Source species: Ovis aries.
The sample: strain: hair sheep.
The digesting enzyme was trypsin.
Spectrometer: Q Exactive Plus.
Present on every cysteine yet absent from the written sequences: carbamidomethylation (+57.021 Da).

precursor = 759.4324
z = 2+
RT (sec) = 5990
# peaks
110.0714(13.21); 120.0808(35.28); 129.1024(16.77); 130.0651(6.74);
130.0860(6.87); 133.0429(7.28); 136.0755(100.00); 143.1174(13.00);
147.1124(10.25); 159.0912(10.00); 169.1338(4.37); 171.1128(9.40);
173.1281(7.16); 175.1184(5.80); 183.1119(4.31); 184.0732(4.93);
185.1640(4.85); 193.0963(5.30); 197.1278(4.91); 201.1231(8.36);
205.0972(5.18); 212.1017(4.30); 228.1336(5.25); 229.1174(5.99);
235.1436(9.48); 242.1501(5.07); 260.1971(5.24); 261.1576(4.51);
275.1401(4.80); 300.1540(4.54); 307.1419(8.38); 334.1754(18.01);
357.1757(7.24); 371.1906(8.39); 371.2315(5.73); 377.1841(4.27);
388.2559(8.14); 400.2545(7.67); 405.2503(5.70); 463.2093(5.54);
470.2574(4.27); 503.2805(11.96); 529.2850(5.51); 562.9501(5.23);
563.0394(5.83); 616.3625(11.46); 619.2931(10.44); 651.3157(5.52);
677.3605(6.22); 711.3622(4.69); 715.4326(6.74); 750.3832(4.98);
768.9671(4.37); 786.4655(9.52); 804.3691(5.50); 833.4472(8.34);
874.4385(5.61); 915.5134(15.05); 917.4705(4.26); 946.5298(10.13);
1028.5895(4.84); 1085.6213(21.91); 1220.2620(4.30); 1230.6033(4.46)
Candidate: LGYVGIEAVLDQLK
Est. probability: 99%
Calculated monoisotopic mass: 1516.8501 Da | Precursor mass error: +0.1 ppm | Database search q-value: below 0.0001 | Measured neutral mass: 1516.850 Da
Assigned peaks:
| m/z | ion |
|---|---|
| 129.1024 | y1-H2O |
| 130.0860 | y1-NH3 |
| 136.0755 | immonium Y |
| 143.1174 | a2 |
| 147.1124 | y1 |
| 171.1128 | b2 |
| 201.1231 | int LD-CO |
| 229.1174 | int LD |
| 242.1501 | int QL |
| 260.1971 | y2 |
| 300.1540 | int GIE |
| 334.1754 | b3 |
| 357.1757 | int LDQ |
| 371.1906 | int GIEA |
| 371.2315 | y3-NH3 |
| 377.1841 | int GYVG |
| 388.2559 | y3 |
| 470.2574 | int LDQL |
| 503.2805 | y4 |
| 616.3625 | y5 |
| 715.4326 | y6 |
| 786.4655 | y7 |
| 915.5134 | y8 |
| 1028.5895 | y9 |
| 1085.6213 | y10 |